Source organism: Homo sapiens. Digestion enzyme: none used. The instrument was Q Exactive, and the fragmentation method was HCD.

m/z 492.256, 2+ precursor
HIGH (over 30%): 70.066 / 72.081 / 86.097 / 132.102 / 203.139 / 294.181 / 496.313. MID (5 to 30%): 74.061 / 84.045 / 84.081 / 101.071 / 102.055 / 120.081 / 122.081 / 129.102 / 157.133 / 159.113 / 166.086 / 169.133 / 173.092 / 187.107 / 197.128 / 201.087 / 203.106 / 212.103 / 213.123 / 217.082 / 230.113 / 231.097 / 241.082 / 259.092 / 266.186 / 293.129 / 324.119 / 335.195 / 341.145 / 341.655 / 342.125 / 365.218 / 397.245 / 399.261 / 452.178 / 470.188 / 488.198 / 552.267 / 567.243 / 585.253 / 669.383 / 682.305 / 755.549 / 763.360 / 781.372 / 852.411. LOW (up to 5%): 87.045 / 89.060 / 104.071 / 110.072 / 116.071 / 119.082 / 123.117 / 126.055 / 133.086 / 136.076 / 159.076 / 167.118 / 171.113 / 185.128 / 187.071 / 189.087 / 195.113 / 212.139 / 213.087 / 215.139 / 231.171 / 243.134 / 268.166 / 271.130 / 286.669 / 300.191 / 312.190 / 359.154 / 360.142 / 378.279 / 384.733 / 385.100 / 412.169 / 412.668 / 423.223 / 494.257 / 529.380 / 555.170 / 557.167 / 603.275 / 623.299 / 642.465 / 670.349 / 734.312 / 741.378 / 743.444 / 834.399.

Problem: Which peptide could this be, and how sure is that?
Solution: EETQPPVAL [confident, 99%]

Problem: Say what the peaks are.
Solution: {"imm P": 70.066, "imm V": 72.081, "imm T": 74.061, "imm E-H2O": 84.045, "imm L/I": 86.097, "imm Q": 101.071, "a1": 102.055, "y1": 132.102, "internal-PP-CO": 167.118, "internal-PV-CO": 169.133, "internal-VA": 171.113, "y2-H2O": 185.128, "internal-PP": 195.113, "internal-PV": 197.128, "y2": 203.139, "internal-TQ-H2O": 212.103, "internal-TQ": 230.113, "a2": 231.097, "b2-H2O": 241.082, "b2": 259.092, "internal-PVA": 268.166, "internal-PPV": 294.181, "internal-ETQ-H2O": 341.145, "internal-ETQ": 359.154, "b3": 360.142, "internal-PPVA": 365.218, "y4": 399.261, "b4-H2O": 470.188, "b4": 488.198, "y5": 496.313, "b5-H2O": 567.243, "b5": 585.253, "b6": 682.305, "b7-H2O": 763.360, "b7": 781.372, "b8-H2O": 834.399, "b8": 852.411}

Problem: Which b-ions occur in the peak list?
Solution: b2, b3, b4, b5, b6, b7 and b8.

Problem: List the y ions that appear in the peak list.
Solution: y1, y2, y4 and y5.

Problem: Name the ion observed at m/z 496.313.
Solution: For m/z 496.313, the assignment is y5: the last 5 residues (PPVAL), charge 1+.

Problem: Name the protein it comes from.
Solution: SERPINE1 mRNA-binding protein 1 (SERBP1, Q8NC51), residues 93 to 101.